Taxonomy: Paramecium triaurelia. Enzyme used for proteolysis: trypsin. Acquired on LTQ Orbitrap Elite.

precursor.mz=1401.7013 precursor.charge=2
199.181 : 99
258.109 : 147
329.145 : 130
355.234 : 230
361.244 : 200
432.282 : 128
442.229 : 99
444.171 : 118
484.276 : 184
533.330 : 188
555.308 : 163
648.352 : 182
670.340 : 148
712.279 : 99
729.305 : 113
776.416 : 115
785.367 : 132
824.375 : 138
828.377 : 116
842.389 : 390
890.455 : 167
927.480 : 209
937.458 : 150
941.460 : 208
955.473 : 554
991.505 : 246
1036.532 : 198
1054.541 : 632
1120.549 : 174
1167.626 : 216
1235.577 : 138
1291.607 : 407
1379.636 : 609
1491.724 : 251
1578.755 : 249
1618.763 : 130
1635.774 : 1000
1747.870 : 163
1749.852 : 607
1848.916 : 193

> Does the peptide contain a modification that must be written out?
Yes, as follows: deamidation on N7.

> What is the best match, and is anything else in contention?
LIQEADN[+0.9840]GLVLGSLSGNETNQDTATLK
ID confidence: 99%

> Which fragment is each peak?
m/z 199.181: a2
m/z 258.109: QE internal
m/z 329.145: QEA internal
m/z 355.234: b3
m/z 361.244: y3
m/z 432.282: y4
m/z 442.229: IQEA internal
m/z 444.171: QEAD internal
m/z 484.276: b4
m/z 533.330: y5
m/z 555.308: b5
m/z 648.352: y6
m/z 670.340: b6
m/z 776.416: y7
m/z 785.367: b7
m/z 824.375: b8-18
m/z 842.389: b8
m/z 890.455: y8
m/z 927.480: a9
m/z 937.458: b9-18
m/z 955.473: b9
m/z 991.505: y9
m/z 1036.532: b10-18
m/z 1054.541: b10
m/z 1120.549: y10
m/z 1167.626: b11
m/z 1291.607: y12
m/z 1491.724: y14
m/z 1578.755: y15
m/z 1618.763: y16-17
m/z 1635.774: y16

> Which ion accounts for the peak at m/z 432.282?
That peak, m/z 432.282, is y4: the last 4 residues (ATLK), charge 1+.

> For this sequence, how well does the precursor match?
By calculation the m/z is 1401.7038, which means an error of -1.8 ppm.

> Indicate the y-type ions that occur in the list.
y3, y4, y5, y6, y7, y8, y9, y10, y12, y14, y15 and y16.

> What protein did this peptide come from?
Uncharacterized protein (POCTA_138.1.T0710179, A0A8S1VPL6, Paramecium octaurelia), residues 67 to 93; the same sequence is also encoded elsewhere (other genes: 2).